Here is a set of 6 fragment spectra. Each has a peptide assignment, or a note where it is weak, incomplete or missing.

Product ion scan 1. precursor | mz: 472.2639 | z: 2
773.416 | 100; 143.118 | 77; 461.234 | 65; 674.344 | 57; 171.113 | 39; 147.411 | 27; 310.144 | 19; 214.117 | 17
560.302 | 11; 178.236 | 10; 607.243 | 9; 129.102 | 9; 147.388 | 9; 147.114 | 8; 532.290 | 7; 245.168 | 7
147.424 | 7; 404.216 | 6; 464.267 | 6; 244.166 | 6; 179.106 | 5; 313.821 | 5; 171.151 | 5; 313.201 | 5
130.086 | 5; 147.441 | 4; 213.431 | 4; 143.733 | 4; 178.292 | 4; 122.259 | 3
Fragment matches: y1 at 147.114; y4 at 404.216; y5 at 461.234; y6 at 560.302; y7 at 674.344; y8 at 773.416; b2 at 171.113; y1-H2O at 129.102; y1-NH3 at 130.086; a2 at 143.118; internal VN at 214.117
Top hit: AVVNVGGAEK, probability 99%
Modifications: none; Formula: C40H70N12O14; Explained intensity: 73%; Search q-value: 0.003; Protein: Malate dehydrogenase (LOC113497832, A0A7E5VZ65); Residues: 198-207

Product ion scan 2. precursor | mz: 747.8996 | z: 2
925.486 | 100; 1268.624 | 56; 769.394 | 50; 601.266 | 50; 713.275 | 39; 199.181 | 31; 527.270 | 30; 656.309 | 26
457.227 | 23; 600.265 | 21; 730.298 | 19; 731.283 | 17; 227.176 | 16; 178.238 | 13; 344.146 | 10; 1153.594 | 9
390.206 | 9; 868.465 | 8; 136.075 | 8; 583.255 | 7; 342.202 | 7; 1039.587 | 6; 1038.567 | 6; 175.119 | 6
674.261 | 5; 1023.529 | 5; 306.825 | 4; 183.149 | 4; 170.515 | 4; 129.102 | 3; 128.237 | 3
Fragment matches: y1 at 175.119; y3 at 390.206; y4 at 527.270; y5 at 656.309; y6 at 769.394; y7 at 868.465; y8 at 925.486; y9 at 1038.567; y10 at 1153.594; y11 at 1268.624; b2 at 227.176; b3 at 342.202; b4 at 457.227; a2 at 199.181; internal LN[Deamidated]D at 344.146
Top hit: LLN[Deamidated]DLGVLEHSQR, probability 99%
Modifications: deamidation on N3; Formula: C64H107N19O22; Explained intensity: 65%; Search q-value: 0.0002

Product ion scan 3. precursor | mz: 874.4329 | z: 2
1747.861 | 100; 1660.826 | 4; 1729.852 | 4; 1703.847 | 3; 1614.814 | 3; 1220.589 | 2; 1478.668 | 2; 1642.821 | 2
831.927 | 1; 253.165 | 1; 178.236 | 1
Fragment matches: y16 at 1478.668; b17 at 1642.821; b2-NH3 at 253.165; a17 at 1614.814; precursor at 1747.861
Top hit: IREEAAATATPAAAPAQS + a sodium ion in place of a proton (+21.982 Da) (site open), probability 40%

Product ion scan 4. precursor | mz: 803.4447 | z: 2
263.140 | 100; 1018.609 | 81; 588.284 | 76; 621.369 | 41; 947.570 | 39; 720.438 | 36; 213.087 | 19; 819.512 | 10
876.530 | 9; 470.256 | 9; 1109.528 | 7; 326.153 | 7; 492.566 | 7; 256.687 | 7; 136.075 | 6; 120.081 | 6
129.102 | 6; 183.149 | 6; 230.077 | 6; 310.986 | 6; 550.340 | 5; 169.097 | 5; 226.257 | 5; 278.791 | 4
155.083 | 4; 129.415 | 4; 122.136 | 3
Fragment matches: y2 at 263.140; y5 at 588.284; b5 at 550.340; b6 at 621.369; b7 at 720.438; b8 at 819.512; b9 at 876.530; b10 at 947.570; b11 at 1018.609; b2-H2O at 169.097; internal PPM at 326.153; imm F at 120.081
Top hit: VSLLHAVVGAAPPMPF, probability 99%
Modifications: none; Formula: C76H120N18O18S; Explained intensity: 81%; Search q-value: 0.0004

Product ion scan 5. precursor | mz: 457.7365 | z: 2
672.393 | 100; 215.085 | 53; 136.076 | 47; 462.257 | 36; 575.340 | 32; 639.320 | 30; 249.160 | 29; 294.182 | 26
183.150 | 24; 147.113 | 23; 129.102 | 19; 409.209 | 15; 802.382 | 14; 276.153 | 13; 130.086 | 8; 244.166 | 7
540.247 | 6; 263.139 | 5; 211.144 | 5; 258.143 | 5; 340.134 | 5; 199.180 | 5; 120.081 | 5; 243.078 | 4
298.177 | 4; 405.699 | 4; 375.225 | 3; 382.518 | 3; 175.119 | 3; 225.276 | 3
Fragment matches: y1 at 147.113; y2 at 276.153; y3 at 375.225; y4 at 462.257; y5 at 575.340; y6 at 672.393; b2 at 243.078; b3 at 340.134; b5 at 540.247; b6 at 639.320; y1-H2O at 129.102; y1-NH3 at 130.086; y2-H2O at 258.143; a2 at 215.085; internal PL-CO at 183.150; internal PL at 211.144; internal PLS at 298.177
Top hit: C[Pyro-carbamidomethyl]VPLSVEK, probability 75%

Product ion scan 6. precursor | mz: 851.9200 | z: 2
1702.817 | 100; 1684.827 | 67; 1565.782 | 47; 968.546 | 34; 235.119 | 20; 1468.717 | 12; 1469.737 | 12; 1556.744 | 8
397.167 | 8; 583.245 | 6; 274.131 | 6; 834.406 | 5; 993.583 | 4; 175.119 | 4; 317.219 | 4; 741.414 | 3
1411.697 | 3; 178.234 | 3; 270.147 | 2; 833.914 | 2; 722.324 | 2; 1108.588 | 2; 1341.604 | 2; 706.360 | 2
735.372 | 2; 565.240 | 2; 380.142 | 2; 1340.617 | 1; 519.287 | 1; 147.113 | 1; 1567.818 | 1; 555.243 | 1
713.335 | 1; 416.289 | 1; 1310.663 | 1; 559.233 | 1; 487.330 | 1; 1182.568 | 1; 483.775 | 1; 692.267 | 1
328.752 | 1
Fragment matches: y1 at 147.113; y3 at 317.219; y4 at 416.289; y5 at 487.330; y12 at 1108.588; y14 at 1310.663; y15 at 1411.697; y15 2+ at 706.360; y16 at 1468.717; y17 at 1565.782; b2 at 235.119; b12 2+ at 559.233; b16 2+ at 722.324; b17 at 1556.744; b3-H2O at 274.131; b16-H2O 2+ at 713.335
Top hit: HPGTSDDTAAAAVAVGLK, carrying a sodium ion in place of a proton (+21.982 Da) at an undetermined site, probability 90%
Protein: Trifunctional enzyme subunit alpha, mitochondrial (LOC113493488, A0A7E5VG73); Residues: 512-529

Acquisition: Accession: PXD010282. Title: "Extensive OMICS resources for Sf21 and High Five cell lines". Organisms in this study: Spodoptera frugiperda and Trichoplusia ni. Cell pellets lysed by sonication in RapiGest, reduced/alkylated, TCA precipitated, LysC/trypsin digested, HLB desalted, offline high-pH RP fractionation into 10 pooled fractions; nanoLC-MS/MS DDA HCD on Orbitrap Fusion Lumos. Enzyme: trypsin. Charge deconvolution was applied to those fragments whose charge was readable.